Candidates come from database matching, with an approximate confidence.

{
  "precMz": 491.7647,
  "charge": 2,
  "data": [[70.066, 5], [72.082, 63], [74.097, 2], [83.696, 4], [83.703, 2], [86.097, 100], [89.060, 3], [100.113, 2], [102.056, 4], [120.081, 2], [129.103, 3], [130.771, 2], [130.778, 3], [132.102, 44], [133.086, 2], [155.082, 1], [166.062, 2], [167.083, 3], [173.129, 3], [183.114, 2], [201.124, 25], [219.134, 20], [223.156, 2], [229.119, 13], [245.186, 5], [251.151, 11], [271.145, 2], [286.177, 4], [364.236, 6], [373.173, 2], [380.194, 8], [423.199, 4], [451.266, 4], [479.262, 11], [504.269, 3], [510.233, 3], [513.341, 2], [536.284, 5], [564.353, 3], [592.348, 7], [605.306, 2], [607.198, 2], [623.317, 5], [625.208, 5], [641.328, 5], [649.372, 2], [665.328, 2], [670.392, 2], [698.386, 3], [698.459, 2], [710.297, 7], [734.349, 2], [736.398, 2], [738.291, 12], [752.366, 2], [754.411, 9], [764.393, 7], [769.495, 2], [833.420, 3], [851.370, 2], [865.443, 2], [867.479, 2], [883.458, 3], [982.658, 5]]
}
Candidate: VEIHLGDSL
Confidence: 99%
PTMs: none
Chemical formula: C43H71N11O15
Calculated monoisotopic mass: 981.5131 Da
Precursor error: +1.8 ppm
Backbone bonds with an ion: 8 of 8
Observed mass: 981.515 Da
Peak assignments:
imm V: 72.082
imm L/I: 86.097
imm E: 102.056
y1: 132.102
a2: 201.124
y2: 219.134
internal-IH-CO: 223.156
b2: 229.119
internal-IH: 251.151
internal-IHL: 364.236
y4-H2O: 373.173
internal-EIH: 380.194
internal-HLGD: 423.199
a4: 451.266
b4: 479.262
y5: 504.269
a5: 564.353
b5: 592.348
y6-H2O: 623.317
y6: 641.328
b6: 649.372
y7-H2O: 736.398
y7: 754.411
b7: 764.393
b8-H2O: 833.420
y8-H2O: 865.443
y8: 883.458

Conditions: Organism: Homo sapiens. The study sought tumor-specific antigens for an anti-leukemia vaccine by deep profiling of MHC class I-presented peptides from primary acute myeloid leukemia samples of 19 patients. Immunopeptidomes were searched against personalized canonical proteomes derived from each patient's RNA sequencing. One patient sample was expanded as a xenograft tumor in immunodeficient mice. Conditions of this sample: material: leukemic blasts; clinical group: acute myeloid leukemia; extract: MHC class I peptides. There was no protease digestion in this experiment. MS instrument: Q Exactive HF.